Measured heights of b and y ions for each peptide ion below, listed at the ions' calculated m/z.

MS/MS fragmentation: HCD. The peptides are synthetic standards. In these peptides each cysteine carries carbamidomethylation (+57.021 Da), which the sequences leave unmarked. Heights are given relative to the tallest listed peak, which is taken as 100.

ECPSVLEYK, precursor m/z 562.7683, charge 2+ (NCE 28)
(147.113 2) y1
(290.081 24) b2
(310.176 10) y2
(418.232 49) y7^2+
(439.219 5) y3
(498.247 4) y8^2+
(552.303 12) y4
(651.371 6) y5
(686.318 1) b6
(738.403 8) y6
(835.456 100) y7
(995.487 1) y8

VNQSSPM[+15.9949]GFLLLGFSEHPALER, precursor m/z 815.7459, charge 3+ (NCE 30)
(175.119 21) y1
(214.119 33) b2
(304.162 3) y2
(342.177 25) b3
(361.701 3) y6^2+
(417.246 3) y3
(429.209 11) b4
(469.738 7) y8^2+
(488.283 3) y4
(516.241 2) b5
(571.783 20) y10^2+
(585.336 83) y5
(628.325 14) y11^2+
(684.867 10) y12^2+
(722.394 27) y6
(741.409 15) y13^2+
(814.943 9) y14^2+
(843.454 18) y15^2+
(851.437 15) y7
(916.972 4) y16^2+
(938.469 33) y8
(965.498 100) y17^2+
(1009.014 23) y18^2+
(1052.530 22) y19^2+
(1085.537 24) y9
(1116.560 9) y20^2+
(1142.559 96) y10
(1255.643 49) y11
(1368.727 30) y12
(1481.811 12) y13
(1685.901 4) y15

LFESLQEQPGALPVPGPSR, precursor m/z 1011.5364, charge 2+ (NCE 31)
(175.119 5) y1
(261.160 13) b2
(359.204 3) y3
(390.202 6) b3
(416.225 4) y4
(477.234 10) b4
(513.278 85) y5
(590.318 6) b5
(612.346 3) y6
(709.399 51) y7
(718.377 6) b6
(822.483 15) y8
(847.420 10) b7
(893.520 4) y9
(950.542 7) y10
(975.478 8) b8
(1047.595 100) y11
(1175.653 19) y12
(1200.589 3) b11
(1304.696 19) y13
(1313.674 3) b12
(1432.754 15) y14
(1545.838 3) y15
(1632.870 3) y16

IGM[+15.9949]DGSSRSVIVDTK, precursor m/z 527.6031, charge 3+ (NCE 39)
(147.113 38) y1
(171.113 14) b2
(248.160 100) y2
(318.148 1) b3
(363.187 17) y3
(462.256 9) y4
(546.306 3) y10^2+
(574.817 12) y11^2+
(632.331 4) y12^2+
(705.848 2) y13^2+
(734.359 7) y14^2+
(1006.462 9) b10